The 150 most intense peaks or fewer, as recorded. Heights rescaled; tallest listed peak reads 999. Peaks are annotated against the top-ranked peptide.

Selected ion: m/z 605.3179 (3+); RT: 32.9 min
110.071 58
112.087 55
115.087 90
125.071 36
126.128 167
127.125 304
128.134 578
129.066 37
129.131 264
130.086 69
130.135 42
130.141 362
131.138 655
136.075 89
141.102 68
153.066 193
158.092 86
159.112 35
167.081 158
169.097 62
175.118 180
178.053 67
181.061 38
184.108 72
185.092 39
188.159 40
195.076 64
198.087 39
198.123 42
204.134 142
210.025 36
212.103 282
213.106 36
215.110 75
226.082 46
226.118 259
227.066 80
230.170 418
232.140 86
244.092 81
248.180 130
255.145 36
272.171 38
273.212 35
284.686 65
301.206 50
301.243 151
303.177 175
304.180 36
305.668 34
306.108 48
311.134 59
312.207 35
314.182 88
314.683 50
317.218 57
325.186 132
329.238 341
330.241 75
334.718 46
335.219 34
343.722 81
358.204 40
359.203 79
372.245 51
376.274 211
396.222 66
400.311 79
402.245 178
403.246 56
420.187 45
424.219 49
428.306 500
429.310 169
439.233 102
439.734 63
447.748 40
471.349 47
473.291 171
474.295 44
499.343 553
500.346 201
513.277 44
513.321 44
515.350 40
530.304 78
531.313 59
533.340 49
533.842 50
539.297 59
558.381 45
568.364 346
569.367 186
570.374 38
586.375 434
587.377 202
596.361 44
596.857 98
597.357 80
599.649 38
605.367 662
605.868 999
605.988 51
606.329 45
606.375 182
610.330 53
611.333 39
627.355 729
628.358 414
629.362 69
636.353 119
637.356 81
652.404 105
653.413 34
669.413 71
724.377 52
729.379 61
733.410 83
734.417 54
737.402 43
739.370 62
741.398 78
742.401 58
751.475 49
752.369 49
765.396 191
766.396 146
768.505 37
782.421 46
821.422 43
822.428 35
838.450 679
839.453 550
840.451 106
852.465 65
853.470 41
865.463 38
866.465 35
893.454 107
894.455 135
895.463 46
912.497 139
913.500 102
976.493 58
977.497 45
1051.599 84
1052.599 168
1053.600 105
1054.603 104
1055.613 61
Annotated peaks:
imm(R-NH3): 112.087
reporter: 126.128
reporter: 127.125
reporter: 128.134
internal AG: 129.066
reporter: 129.131
reporter: 130.135
reporter: 130.141
reporter: 131.138
y1-NH3+: 158.092
y1+: 175.118
internal PN-CO: 184.108
internal PQ-CO: 198.123
internal PN: 212.103
internal PN isotope: 213.106
internal PQ: 226.118
cleaved tag: 230.170
y2+: 232.140
internal QD: 244.092
a1+: 301.243
y3+: 303.177
y3+ isotope: 304.180
y6-NH3++: 305.668
y6++: 314.182
y6++ isotope: 314.683
internal PQV: 325.186
b1+: 329.238
b1+ isotope: 330.241
internal PQVA: 396.222
a2+: 400.311
y4+: 402.245
y4+ isotope: 403.246
b2+: 428.306
b2+ isotope: 429.310
a3+: 471.349
b3+: 499.343
b3+ isotope: 500.346
y5-NH3+: 513.277
y5+: 530.304
a4+: 558.381
b4-H2O+: 568.364
b4-H2O+ isotope: 569.367
b4-H2O+ 2nd isotope: 570.374
b4+: 586.375
b4+ isotope: 587.377
y6-NH3+: 610.330
y6-NH3+ isotope: 611.333
y6+: 627.355
y6+ isotope: 628.358
y6+ 2nd isotope: 629.362
b5-CH4SO+: 669.413
y7-NH3+: 724.377
b5+: 733.410
b5+ isotope: 734.417
y7+: 741.398
y7+ isotope: 742.401
y8-NH3+: 821.422
y8-NH3+ isotope: 822.428
y8+: 838.450
y8+ isotope: 839.453
y8+ 2nd isotope: 840.451
b7-CH4SO+: 912.497
b7-CH4SO+ isotope: 913.500
b7+: 976.493
b7+ isotope: 977.497
Peptide matches:
* [TMT6plex]-VVASM[Oxidation]QDPNPQVAGR (0.99)
PTMs: a TMT 6/10/11-plex tag on the N-terminus and oxidation on M5
Molecular formula: C73[13C]4H129N22[15N]O25S
Calculated mass: 1812.9355 Da
Precursor error: -2.0 ppm
Backbone bonds with an ion: 13 of 14
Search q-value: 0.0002

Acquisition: The peptides come from proteins digested with trypsin.